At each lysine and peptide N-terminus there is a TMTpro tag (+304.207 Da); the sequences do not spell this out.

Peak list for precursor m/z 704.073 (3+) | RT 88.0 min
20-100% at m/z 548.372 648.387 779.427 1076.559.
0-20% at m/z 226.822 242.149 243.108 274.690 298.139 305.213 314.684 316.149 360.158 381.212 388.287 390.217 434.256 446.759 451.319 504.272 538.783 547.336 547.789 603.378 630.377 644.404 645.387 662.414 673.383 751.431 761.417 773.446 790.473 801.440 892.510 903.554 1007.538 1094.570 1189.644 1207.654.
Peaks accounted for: 451.32 is y1 +K | 548.37 is y2 +P | 274.69 is y2++ | 662.41 is y3 +N | 790.47 is y4 +Q | 903.55 is y5 +L | 434.26 is b1 +E | 547.34 is b2 +I | 648.39 is b3 +T | 779.43 is b4 +M | 892.51 is b5 +L | 1007.54 is b6 +D | 1094.57 is b7 +S | 1207.65 is b8 +L | 644.40 is y3-H2O | 645.39 is y3-NH3 | 773.45 is y4-NH3 | 630.38 is b3-H2O | 761.42 is b4-H2O | 1076.56 is b7-H2O | 1189.64 is b8-H2O | 751.43 is a4 | 242.15 is int. LQ | 243.11 is int. QN | 298.14 is int. LDS-H2O | 316.15 is int. LDS | 360.16 is int. MLD | 305.21 is cleaved tag
Best hit: EITMLDSLLQNPK
ID confidence: near certain
Modified residues: only the fixed ones | Theoretical neutral mass: 2109.2001 Da | Bonds covered: 12 of 12 | Protein match: Phosphoglycerate kinase (pgk, P62410) | Position in protein: 180-192 | Protein's organism: Bdellovibrio bacteriovorus | Measured neutral mass: 2109.197 Da

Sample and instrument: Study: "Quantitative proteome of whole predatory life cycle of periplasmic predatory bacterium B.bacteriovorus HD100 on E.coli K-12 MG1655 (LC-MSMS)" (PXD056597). The biological source of the sample is Bdellovibrio bacteriovorus HD100. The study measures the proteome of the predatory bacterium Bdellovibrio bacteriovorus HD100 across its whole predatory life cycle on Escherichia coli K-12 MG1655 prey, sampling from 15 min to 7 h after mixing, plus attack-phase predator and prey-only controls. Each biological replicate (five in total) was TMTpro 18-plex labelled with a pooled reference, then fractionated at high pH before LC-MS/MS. The sample: strain: HD100 and K-12 MG1655; material: cell pellet; genotype: wild type; medium: Ca/HEPES buffer. Peptides were produced with trypsin as the protease. Run on Orbitrap Fusion Lumos.